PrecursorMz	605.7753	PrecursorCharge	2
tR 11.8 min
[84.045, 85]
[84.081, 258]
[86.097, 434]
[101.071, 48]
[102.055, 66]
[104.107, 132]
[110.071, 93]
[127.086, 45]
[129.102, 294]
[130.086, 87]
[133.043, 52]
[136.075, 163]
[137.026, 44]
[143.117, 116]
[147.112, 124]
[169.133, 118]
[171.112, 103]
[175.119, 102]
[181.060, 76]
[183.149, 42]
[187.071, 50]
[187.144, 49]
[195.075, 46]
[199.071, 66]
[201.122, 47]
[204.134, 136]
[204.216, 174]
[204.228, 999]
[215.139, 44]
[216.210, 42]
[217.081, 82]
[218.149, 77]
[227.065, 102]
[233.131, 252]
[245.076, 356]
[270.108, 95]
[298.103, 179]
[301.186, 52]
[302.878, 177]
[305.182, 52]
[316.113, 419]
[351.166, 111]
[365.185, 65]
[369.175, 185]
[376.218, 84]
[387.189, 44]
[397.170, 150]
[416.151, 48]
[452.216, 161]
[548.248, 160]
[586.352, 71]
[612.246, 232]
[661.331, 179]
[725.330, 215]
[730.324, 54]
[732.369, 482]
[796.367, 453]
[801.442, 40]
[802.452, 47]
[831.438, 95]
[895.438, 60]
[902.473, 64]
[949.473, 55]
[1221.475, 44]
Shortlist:
1) EDAVALC[+57.0215]SM[+15.9949]AK (0.99)
Modifications: carbamidomethylation on C7 and oxidation on M9 | Monoisotopic mass: 1209.5370 Da | Backbone bonds with an ion: 9 of 10 | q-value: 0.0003 | Species: Mus musculus
Peak annotations: 84.045 [Imm-E-H2O], 84.081 [Imm-K-NH3], 86.097 [Imm-L/I], 102.055 [a1], 129.102 [y1-H2O], 130.086 [y1-NH3], 133.043 [Imm-C(cam)], 147.112 [y1], 201.122 [y2-NH3], 217.081 [a2], 218.149 [y2], 227.065 [b2-H2O], 245.076 [b2], 298.103 [b3-H2O], 301.186 [y3-CH4SO], 316.113 [b3], 365.185 [y3], 397.170 [b4-H2O], 452.216 [y4], 548.248 [y5-CH4SO], 612.246 [y5], 661.331 [y6-CH4SO], 725.330 [y6], 732.369 [y7-CH4SO], 796.367 [y7], 831.438 [y8-CH4SO], 895.438 [y8], 902.473 [y9-CH4SO]

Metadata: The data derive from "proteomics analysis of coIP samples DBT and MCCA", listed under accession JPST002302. The sample derives from Mus musculus. Recorded for this sample: genotype: wild type; treatment: anti-MCCA antibody pull-down. The digesting enzyme was trypsin. Acquisition details: instrument Q Exactive, fragmentation HCD.